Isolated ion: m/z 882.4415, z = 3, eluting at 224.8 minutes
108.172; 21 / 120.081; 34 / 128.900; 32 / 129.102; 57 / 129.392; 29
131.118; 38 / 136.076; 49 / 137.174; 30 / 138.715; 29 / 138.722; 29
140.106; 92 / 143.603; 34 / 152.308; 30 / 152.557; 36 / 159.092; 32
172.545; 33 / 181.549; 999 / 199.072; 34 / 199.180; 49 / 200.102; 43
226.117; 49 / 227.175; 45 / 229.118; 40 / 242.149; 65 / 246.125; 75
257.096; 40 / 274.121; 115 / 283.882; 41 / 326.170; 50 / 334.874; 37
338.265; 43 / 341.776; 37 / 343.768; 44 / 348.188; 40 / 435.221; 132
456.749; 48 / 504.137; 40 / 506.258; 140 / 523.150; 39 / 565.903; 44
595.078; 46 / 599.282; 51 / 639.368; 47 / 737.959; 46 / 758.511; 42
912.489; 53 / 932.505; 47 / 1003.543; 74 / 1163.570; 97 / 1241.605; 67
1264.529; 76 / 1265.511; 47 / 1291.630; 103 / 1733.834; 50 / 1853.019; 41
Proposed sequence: IC(cam)PVETLVEEAIQC(cam)AEK(prop)IASNSK (prob. 90%)
Molecular formula: C112H189N29O40S2
Monoisotopic mass: 2644.3088 Da
Precursor error: -2.3 ppm
Share of listed intensity explained: 32%
Cleavages seen: 11 of 22
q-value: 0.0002
Species: Homo sapiens
Marked peaks:
ion	m/z
y1-H2O+	129.102
a2+	246.125
b2+	274.121
int(PVE)	326.170
y3+	348.188
y4+	435.221
y5+	506.258
b5+	599.282
int(PVETLV)	639.368
b8+	912.489
y8+	932.505
y9+	1003.543
y10+	1163.570
b11+	1241.605
y11+	1291.630
y15+	1733.834

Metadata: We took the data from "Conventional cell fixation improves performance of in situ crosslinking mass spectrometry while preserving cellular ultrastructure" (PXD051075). Organisms in this study: Escherichia coli and Homo sapiens. Proteins were digested with trypsin. Mass spectrometer Orbitrap Eclipse, fragmentation HCD.